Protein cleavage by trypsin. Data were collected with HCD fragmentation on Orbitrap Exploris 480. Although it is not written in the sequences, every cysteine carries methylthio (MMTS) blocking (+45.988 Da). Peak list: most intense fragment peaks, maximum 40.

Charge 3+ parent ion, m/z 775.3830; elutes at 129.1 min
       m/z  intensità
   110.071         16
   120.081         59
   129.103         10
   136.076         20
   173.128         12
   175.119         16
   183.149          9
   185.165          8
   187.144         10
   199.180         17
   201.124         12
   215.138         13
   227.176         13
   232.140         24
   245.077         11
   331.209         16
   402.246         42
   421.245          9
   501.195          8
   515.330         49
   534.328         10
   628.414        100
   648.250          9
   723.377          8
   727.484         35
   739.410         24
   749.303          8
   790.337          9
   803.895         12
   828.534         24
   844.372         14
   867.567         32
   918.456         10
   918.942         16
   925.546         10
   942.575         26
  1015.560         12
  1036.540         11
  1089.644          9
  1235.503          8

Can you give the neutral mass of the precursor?
2323.127 Da = 3 × (m/z − 1.00728).

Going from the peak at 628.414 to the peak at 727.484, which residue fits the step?
Between the peaks lies a gap of 99.070, matching valine (V), for which the residue mass is 99.068.

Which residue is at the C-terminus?
Arginine (R).

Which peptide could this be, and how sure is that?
{"STNSEETIEDEFNTVLLAVGR": "99%"}

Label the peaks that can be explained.
ion	m/z
imm(F)	120.08
int. TV-CO	173.13
y1	175.12
int. TI-CO	187.14
int. LL-CO	199.18
int. TV	201.12
int. TI	215.14
int. LL	227.18
y2	232.14
int. ED	245.08
y3	331.21
y4	402.25
b5-H2O	501.20
y5	515.33
y6	628.41
b6	648.25
y13-NH3^2	723.38
y7	727.48
b7	749.30
y8	828.53
b8-H2O	844.37
y9-NH3	925.55
y9	942.58
y10	1089.64
b11	1235.50

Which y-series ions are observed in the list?
y1, y2, y3, y4, y5, y6, y7, y8, y9 and y10.

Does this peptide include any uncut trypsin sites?
It has none.

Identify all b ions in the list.
b6, b7 and b11.